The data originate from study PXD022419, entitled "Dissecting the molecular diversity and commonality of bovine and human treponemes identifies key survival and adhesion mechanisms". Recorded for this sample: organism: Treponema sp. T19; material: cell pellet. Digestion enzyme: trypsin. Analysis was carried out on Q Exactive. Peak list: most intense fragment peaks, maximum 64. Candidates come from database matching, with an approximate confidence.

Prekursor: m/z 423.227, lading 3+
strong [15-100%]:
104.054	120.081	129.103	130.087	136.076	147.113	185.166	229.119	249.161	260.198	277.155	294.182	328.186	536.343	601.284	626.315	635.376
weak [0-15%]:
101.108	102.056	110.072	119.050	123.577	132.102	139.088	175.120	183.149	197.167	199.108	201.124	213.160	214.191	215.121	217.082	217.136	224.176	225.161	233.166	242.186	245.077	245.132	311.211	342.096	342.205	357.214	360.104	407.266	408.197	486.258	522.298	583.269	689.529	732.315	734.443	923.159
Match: KLDEDMLYIK (confidence 99%)
Calculated monoisotopic mass: 1266.6530 Da
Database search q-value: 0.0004
From protein: Large ribosomal subunit protein uL22 (rplV, A0AA87NNP3)
Order taken from the database: K1-L2, L7-Y8
Ions assigned: 129.103 is y1-H2O | 136.076 is imm. Y | 249.161 is int LY-CO | 147.113 is y1 | 130.087 is y1-NH3 | 104.054 is imm. M | 260.198 is y2 | 601.284 is b5 | 277.155 is int LY | 536.343 is y4 | 229.119 is int LD | 357.214 is b3 | 242.186 is b2 | 486.258 is b4 | 732.315 is b6 | 245.077 is int DE | 201.124 is int LD-CO | 583.269 is b5-H2O | 101.108 is a1 | 224.176 is b2-H2O | 214.191 is a2 | 245.132 is int ML | 342.096 is int DED-H2O | 217.136 is int ML-CO | 102.056 is imm. E | 360.104 is int DED | 408.197 is int MLY | 217.082 is int DE-CO | 225.161 is b2-NH3